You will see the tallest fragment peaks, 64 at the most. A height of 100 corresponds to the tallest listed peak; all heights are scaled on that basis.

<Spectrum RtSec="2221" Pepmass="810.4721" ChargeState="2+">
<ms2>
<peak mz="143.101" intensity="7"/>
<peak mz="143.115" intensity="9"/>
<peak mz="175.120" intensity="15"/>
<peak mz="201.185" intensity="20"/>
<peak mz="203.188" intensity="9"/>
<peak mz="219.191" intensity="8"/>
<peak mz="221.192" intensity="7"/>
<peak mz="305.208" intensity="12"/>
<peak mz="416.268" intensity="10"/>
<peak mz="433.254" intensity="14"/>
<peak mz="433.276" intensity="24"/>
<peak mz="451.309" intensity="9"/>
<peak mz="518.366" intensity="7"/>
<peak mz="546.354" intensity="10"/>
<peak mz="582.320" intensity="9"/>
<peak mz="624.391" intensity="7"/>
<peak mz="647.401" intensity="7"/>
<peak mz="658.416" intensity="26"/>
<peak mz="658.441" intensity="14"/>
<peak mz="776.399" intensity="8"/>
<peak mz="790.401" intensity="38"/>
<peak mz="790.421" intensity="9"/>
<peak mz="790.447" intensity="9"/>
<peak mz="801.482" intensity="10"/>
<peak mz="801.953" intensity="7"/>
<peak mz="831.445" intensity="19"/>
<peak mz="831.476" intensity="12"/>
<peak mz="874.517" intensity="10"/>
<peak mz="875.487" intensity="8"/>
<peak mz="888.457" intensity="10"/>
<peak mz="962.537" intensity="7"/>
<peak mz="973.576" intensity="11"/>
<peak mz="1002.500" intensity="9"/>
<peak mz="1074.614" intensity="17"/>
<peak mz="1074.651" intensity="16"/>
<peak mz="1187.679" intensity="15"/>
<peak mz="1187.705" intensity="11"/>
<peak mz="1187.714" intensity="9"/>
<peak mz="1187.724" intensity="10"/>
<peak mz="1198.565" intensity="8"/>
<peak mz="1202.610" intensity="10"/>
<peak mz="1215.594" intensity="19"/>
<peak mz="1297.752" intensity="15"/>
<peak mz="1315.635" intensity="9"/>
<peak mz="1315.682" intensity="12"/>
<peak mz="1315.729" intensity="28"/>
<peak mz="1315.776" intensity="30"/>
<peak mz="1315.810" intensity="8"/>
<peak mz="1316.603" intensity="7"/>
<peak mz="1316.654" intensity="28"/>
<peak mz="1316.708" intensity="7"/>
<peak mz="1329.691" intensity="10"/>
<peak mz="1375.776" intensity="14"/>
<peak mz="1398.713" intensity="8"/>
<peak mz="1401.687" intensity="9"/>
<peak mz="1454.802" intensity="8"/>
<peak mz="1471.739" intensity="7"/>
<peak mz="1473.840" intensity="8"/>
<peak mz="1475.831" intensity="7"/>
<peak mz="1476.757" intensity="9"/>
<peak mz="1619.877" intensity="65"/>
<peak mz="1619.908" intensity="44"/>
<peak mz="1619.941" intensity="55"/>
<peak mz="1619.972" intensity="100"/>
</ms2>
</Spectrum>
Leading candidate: (+304.21)-QLTVTDSVLAIR (0.90)
Modified residues: an iTRAQ 8-plex tag on the N-terminus; Chemical formula: C64[13C]7H126N19[15N]O22; Calculated monoisotopic mass: 1618.9561 Da; Precursor mass error: -16.3 ppm; Backbone bonds with an ion: 5 of 11; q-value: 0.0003; Protein match: L antigen family member 3 (LAGE3, A0ABI7VTW9); Residues whose order the peaks leave open: V4-D6, S7-I11
Annotated peaks:
m/z 175.120: y1
m/z 658.416: y6
m/z 973.576: y9
m/z 1074.614: y10
m/z 1187.705: y11
m/z 433.276: b1
m/z 546.354: b2
m/z 647.401: b3
m/z 962.537: b6
m/z 1315.729: b10-NH3
m/z 518.366: a2
m/z 801.482: parent-H2O²⁺

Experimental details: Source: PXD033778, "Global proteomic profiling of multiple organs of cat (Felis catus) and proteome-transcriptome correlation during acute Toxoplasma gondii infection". Taxon: Felis catus. The sample: time: 7 days post-infection. Digestion: trypsin. MS instrument: TripleTOF 5600.